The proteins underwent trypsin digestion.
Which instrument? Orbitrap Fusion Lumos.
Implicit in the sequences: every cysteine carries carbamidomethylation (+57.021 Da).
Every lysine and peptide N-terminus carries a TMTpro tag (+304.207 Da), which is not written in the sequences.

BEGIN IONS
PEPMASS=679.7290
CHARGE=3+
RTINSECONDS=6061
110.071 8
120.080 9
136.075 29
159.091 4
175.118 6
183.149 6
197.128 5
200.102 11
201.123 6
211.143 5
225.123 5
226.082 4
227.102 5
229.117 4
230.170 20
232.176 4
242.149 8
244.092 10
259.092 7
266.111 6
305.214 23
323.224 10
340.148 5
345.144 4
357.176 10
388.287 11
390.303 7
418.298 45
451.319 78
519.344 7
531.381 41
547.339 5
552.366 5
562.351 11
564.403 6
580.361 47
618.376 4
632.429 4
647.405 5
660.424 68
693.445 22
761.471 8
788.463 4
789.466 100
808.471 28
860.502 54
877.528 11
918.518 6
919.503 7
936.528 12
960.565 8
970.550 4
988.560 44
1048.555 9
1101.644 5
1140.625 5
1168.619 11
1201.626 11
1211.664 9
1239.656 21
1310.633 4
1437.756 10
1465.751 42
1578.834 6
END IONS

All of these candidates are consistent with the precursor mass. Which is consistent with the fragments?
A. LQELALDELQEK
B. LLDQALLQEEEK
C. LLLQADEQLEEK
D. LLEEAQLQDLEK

LLEEAQLQDLEK, labeled D. The counts of b and y ions that match are 3 for A, 4 for B, 4 for C and 12 for D.

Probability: 0.99
Marked peaks:
ion	m/z
y1	451.319
y2	580.361
y3	693.445
y4	808.471
y5	936.528
b1	418.298
b2	531.381
b3	660.424
b4	789.466
b5	860.502
b6	988.560
b7	1101.644
y2-H2O	562.351
y5-H2O	918.518
y5-NH3	919.503
b6-H2O	970.550
a1	390.303
a3	632.429
a4	761.471
a6	960.565
AQ internal	200.102
DL-CO internal	201.123
DL internal	229.117
QL internal	242.149
QD internal	244.092
EE internal	259.092
LQD internal	357.176
whole tag	305.214